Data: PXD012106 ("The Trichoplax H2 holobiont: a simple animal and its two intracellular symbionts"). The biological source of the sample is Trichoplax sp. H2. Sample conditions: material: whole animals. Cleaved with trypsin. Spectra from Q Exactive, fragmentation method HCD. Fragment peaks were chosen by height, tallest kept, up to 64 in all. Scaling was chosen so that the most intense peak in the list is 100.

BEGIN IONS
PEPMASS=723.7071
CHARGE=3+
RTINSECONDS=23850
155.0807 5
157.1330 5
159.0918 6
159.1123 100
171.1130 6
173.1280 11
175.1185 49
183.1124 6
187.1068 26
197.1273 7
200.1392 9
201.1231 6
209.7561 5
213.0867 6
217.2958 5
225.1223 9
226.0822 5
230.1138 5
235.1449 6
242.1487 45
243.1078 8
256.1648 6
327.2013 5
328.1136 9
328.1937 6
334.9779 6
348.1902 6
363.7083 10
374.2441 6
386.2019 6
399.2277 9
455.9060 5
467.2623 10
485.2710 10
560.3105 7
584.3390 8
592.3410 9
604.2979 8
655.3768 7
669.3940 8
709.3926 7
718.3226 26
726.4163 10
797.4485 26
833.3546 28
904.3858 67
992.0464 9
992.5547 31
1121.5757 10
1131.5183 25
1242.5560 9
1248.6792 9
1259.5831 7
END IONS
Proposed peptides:
1) LQASALAAAIQNIADNQWDR, 99%
Mods: none | Chemical formula: C93H149N29O31 | Monoisotopic mass: 2168.0974 Da | Precursor error: +0.9 ppm | Residues the ladder does not order: L1-Q2, A3-L6, N12-I13, N16-D19
Identified fragments: 904.3858 = y7, 175.1185 = y1, 242.1487 = b2, 833.3546 = y6, 718.3226 = y5, 797.4485 = b9, 1131.5183 = y9, 726.4163 = b8, 1242.5560 = y10-NH3, 225.1223 = b2-NH3, 1248.6792 = b13-NH3, 243.1078 = int(QN), 584.3390 = b6, 1259.5831 = y10, 655.3768 = b7, 709.3926 = b8-NH3, 256.1648 = int(ALA), 159.0918 = imm W, 230.1138 = int(ASA), 327.2013 = int(ALAA)